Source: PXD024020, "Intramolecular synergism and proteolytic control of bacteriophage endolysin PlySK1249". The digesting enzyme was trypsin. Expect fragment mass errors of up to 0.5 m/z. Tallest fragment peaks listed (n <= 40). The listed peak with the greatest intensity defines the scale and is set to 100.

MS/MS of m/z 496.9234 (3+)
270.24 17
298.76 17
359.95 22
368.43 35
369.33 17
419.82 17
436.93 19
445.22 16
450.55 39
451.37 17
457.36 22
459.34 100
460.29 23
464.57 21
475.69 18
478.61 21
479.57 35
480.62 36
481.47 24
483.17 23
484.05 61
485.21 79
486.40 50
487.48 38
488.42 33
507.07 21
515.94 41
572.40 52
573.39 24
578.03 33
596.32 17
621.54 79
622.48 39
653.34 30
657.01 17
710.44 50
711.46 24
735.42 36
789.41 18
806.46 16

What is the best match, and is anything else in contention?
HKENSSAYLNVAR - 0.99

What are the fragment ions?
459.34: y(4); 572.40: y(5); 735.42: y(6); 368.43: y(6)²⁺; 806.46: y(7); 596.32: b(5); 298.76: b(5)²⁺; 515.94: b(9)²⁺; 460.29: y(4) M+1; 573.39: y(5) M+1

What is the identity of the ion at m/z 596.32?
The m/z 596.32 peak is b(5), meaning the first 5 residues (HKENS), charge 1+.